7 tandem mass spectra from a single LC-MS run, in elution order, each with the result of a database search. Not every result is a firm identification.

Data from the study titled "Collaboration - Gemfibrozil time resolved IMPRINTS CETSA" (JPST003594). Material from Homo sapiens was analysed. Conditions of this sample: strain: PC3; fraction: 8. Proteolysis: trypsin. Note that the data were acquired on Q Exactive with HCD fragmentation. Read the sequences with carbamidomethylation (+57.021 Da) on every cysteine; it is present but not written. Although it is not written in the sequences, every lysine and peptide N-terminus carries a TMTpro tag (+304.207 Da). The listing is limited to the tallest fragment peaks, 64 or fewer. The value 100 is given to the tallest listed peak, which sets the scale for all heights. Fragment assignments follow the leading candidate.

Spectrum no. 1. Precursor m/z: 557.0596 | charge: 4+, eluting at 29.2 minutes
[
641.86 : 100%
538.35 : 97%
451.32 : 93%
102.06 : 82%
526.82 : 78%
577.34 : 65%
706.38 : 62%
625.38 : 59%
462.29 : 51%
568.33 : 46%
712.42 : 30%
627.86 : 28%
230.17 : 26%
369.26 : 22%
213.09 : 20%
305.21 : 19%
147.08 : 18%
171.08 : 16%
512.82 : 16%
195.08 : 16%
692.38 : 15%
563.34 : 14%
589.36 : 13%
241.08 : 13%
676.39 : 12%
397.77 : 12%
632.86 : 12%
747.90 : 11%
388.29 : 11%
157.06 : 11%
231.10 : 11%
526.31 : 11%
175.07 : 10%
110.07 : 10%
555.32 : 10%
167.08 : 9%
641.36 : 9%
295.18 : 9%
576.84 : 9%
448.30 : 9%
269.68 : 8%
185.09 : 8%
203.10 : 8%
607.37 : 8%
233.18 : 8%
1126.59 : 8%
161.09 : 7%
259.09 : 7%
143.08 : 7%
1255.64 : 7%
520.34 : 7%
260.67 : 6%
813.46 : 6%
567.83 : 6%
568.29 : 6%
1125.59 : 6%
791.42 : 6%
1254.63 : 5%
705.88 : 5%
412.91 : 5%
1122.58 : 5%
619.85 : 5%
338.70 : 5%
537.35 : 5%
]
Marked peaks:
451.32: y1
538.35: y2
269.68: y2 2+
625.38: y3
712.42: y4
813.46: y5
369.26: b1 2+
397.77: b2 2+
462.29: b3 2+
526.82: b4 2+
577.34: b5 2+
641.86: b6 2+
706.38: b7 2+
520.34: y2-H2O
260.67: y2-H2O 2+
607.37: y3-H2O
568.33: b5-H2O 2+
632.86: b6-H2O 2+
747.90: b8-H2O 2+
791.42: b9-H2O 2+
147.08: int. SS-CO
157.06: int. SS-H2O
175.07: int. SS
203.10: int. ET-CO
213.09: int. ET-H2O
231.10: int. ET
241.08: int. EE-H2O
259.09: int. EE
102.06: imm. E
305.21: tag ion
Peptide call: KGEETEETSSSK via the M+1 peak 99%
Mods: only the fixed ones
Elemental formula: C75[13C]21H161N17[15N]6O35
Intensity explained: 74%

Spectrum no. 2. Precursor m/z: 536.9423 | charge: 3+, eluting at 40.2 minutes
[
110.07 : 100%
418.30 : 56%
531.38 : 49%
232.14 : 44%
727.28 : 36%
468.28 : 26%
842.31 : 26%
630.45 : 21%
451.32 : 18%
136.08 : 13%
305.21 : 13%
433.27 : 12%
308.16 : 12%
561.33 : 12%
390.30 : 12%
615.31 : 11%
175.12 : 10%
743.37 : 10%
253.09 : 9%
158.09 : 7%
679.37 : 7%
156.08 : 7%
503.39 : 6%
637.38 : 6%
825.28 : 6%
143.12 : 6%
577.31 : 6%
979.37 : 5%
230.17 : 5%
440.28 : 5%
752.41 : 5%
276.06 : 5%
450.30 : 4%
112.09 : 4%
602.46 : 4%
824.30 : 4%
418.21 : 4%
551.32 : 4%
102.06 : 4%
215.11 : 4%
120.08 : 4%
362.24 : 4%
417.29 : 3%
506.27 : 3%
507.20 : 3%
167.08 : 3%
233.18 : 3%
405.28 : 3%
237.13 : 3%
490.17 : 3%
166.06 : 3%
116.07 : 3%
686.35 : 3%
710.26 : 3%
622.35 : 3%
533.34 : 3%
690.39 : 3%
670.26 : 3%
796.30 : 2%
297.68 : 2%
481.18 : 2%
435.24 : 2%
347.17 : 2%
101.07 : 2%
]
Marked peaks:
175.12: y1
232.14: y2
347.17: y3
507.20: y4
670.26: y5
727.28: y6
842.31: y7
979.37: y8
418.30: b1
531.38: b2
630.45: b3
158.09: y1-NH3
215.11: y2-NH3
490.17: y4-NH3
710.26: y6-NH3
824.30: y7-H2O
825.28: y7-NH3
481.18: y8-H2O 2+
390.30: a1
503.39: a2
602.46: a3
237.13: int. VH
253.09: int. HN[Deamidated]
276.06: int. CD
110.07: imm. H
112.09: imm. R-NH3
136.08: imm. Y
305.21: tag ion
Peptide call: LIVHN[Deamidated]GYCDGR 99%
Mods: deamidation on N5
Elemental formula: C63[13C]7H110N18[15N]2O21S
Intensity explained: 68%

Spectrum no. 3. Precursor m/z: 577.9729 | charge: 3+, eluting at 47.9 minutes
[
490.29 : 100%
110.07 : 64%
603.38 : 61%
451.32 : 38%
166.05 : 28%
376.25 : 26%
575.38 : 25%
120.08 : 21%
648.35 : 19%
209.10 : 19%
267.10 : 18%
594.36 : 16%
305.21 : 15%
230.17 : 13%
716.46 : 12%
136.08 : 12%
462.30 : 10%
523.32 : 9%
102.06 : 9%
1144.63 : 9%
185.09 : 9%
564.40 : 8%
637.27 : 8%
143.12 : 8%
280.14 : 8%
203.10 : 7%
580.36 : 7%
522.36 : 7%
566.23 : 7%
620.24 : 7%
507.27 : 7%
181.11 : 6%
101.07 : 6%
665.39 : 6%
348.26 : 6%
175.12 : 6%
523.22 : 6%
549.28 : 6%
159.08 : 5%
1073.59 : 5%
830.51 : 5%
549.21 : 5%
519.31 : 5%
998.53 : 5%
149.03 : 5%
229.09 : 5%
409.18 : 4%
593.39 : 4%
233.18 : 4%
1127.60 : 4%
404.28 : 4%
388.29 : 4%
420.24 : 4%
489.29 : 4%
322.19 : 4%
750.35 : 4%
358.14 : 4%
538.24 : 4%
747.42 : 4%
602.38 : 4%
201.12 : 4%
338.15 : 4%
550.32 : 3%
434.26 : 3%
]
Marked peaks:
166.05: y1
267.10: y2
376.25: b1
490.29: b2
603.38: b3
716.46: b4
830.51: b5
1073.59: b7
1144.63: b8
203.10: y2-CH4SO
1127.60: b8-NH3
348.26: a1
462.30: a2
575.38: a3
181.11: int. AH-CO
209.10: int. AH
229.09: int. NN
280.14: int. AHA
322.19: int. HAI
338.15: int. EAH
358.14: int. NNE
409.18: int. EAHA
102.06: imm. E
110.07: imm. H
305.21: tag ion
Peptide call: ANLLNNEAHAITM[Oxidation] 99%
Mods: oxidation on M13
Elemental formula: C67[13C]7H123N19[15N]2O24S
Intensity explained: 60%

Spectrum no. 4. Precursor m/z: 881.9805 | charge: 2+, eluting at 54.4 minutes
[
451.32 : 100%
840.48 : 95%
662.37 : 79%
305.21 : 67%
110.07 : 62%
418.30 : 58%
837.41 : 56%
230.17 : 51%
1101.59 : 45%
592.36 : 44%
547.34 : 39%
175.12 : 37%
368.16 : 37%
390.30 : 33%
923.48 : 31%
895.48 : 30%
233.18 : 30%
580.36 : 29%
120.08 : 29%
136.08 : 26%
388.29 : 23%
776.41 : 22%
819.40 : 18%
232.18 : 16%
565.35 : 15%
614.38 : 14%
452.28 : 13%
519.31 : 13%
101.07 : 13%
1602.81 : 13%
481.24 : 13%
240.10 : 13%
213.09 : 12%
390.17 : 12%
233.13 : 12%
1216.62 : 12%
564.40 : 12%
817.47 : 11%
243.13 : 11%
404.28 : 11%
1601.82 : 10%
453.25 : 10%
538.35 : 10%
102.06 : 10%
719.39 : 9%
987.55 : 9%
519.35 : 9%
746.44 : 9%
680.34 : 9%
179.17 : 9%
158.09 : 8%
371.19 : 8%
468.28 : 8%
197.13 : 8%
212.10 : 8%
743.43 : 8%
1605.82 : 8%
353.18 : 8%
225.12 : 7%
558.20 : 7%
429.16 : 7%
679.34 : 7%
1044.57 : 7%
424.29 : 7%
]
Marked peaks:
451.32: y1
580.36: y2
743.43: y3
840.48: y4
987.55: y5
1044.57: y6
1101.59: y7
1216.62: y8
418.30: b1
547.34: b2
662.37: b3
719.39: b4
776.41: b5
923.48: b6
390.30: a1
519.35: a2
895.48: a6
390.17: int. PYE
102.06: imm. E
120.08: imm. F
136.08: imm. Y
305.21: tag ion
Peptide call: LEN[Deamidated]GGFPYEK 99%
Mods: deamidation on N3
Elemental formula: C69[13C]14H125N13[15N]4O24
Intensity explained: 52%

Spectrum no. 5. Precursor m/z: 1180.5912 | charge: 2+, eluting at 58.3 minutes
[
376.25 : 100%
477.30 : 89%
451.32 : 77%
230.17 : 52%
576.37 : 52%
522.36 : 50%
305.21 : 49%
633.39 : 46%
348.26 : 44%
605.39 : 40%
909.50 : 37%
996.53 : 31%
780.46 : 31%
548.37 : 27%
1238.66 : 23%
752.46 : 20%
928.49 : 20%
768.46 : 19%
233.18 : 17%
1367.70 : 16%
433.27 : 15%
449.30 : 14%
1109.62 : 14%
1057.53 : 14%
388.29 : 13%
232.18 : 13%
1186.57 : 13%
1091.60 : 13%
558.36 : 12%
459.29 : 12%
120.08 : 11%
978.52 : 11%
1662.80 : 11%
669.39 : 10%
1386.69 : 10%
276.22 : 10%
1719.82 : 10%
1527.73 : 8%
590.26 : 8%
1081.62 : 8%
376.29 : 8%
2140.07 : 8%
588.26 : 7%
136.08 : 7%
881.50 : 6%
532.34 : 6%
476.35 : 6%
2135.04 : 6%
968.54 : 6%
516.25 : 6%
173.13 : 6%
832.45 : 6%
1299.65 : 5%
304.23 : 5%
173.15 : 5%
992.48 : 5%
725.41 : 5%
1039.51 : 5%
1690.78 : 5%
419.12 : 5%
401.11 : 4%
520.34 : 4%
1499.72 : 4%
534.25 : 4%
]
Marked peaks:
451.32: y1
522.36: y2
669.39: y3
832.45: y4
992.48: y5
376.25: b1
477.30: b2
576.37: b3
633.39: b4
780.46: b5
909.50: b6
996.53: b7
1109.62: b8
1238.66: b9
1367.70: b10
1527.73: b11
768.46: y4-CH4SO
928.49: y5-CH4SO
1057.53: y6-CH4SO
1186.57: y7-CH4SO
1299.65: y8-CH4SO
1386.69: y9-CH4SO
1662.80: y11-CH4SO
1719.82: y12-CH4SO
459.29: b2-H2O
558.36: b3-H2O
978.52: b7-H2O
1091.60: b8-H2O
348.26: a1
449.30: a2
548.37: a3
605.39: a4
752.46: a5
881.50: a6
968.54: a7
1081.62: a8
401.11: int. EEC-H2O
419.12: int. EEC
120.08: imm. F
136.08: imm. Y
305.21: tag ion
Peptide call: ATVGFESLEECYM[Oxidation]AK via the M+1 peak 99%
Mods: oxidation on M13
Elemental formula: C91[13C]14H165N19[15N]4O33S2
Intensity explained: 82%

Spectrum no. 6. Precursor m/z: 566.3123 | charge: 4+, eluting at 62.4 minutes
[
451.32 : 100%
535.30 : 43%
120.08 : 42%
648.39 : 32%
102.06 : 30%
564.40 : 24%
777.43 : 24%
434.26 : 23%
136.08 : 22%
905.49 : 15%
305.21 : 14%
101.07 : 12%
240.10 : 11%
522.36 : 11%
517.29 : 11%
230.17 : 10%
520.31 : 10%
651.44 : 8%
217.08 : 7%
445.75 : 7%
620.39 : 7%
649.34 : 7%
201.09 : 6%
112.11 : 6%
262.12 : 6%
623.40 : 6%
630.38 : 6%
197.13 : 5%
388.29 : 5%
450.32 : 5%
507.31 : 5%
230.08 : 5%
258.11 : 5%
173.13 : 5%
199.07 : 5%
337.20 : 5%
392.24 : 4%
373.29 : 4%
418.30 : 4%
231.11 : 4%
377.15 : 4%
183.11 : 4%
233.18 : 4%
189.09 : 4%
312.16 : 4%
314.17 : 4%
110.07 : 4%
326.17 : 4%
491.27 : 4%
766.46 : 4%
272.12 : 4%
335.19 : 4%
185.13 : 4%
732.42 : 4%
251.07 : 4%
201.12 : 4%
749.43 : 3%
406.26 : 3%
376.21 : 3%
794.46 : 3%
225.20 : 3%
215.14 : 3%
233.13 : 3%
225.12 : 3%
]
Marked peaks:
451.32: y1
564.40: y2
651.44: y3
766.46: y4
434.26: b1
535.30: b2
648.39: b3
777.43: b4
905.49: b5
749.43: y4-NH3
517.29: b2-H2O
630.38: b3-H2O
406.26: a1
507.31: a2
620.39: a3
173.13: int. LS-CO
183.11: int. LS-H2O
189.09: int. SE-CO
197.13: int. TL-H2O
199.07: int. SE-H2O
201.12: int. LS
215.14: int. TL
217.08: int. SE
230.08: int. ND
240.10: int. EQ-H2O
258.11: int. EQ
262.12: int. FN
377.15: int. FND
101.07: imm. Q
102.06: imm. E
120.08: imm. F
305.21: tag ion
Peptide call: ETLEQLSEFNDSLK via the M+1 peak 98%
Mods: only the fixed ones
Elemental formula: C87[13C]14H163N19[15N]4O34
Intensity explained: 73%

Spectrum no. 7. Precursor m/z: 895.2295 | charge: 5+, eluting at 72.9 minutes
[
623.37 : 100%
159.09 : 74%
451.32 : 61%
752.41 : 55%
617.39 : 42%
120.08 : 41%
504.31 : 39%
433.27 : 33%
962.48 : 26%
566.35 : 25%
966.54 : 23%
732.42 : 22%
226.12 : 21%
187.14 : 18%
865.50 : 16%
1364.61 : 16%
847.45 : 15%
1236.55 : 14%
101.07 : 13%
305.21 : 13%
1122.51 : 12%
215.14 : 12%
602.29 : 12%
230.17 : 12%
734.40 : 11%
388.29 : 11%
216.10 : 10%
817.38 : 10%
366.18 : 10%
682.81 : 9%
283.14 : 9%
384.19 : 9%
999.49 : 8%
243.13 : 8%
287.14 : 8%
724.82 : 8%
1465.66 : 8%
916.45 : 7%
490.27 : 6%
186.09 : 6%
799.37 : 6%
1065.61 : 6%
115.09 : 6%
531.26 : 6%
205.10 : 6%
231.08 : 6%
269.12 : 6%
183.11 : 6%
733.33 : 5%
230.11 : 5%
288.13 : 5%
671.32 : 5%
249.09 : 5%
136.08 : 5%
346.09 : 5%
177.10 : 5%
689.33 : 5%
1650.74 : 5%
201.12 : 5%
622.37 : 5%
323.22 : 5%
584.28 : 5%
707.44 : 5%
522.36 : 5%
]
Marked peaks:
451.32: y1
566.35: y2
623.37: y3
752.41: y4
865.50: y5
966.54: y6
1065.61: y7
433.27: b1
504.31: b2
617.39: b3
732.42: b4
847.45: b5
962.48: b6
1122.51: b7
1236.55: b8
1364.61: b9
1465.66: b10
1650.74: b12
734.40: y4-H2O
177.10: int. GF-CO
183.11: int. VT-H2O
186.09: int. GQ
187.14: int. TL-CO
201.12: int. VT
205.10: int. GF
215.14: int. TL
216.10: int. SQ
226.12: int. PQ
230.11: int. QT
231.08: int. M[Oxidation]T-H2O
243.13: int. LE
249.09: int. M[Oxidation]T
269.12: int. QTG-H2O
283.14: int. PQG
287.14: int. QTG
346.09: int. DDD
384.19: int. PQGT
531.26: int. PQGTF
602.29: int. PQGTFA
101.07: imm. Q
120.08: imm. F
159.09: imm. W
305.21: tag ion
Peptide call: QAIDDDCNQTGQM[Oxidation]TAGFLDWPQGTFASQVTLEGDK via the M+3 peak 75% or QAIDDDCNQTGQMTAGFLDW[Oxidation]PQGTFASQVTLEGDK via the M+3 peak 15%
The doubt is over which residue is modified.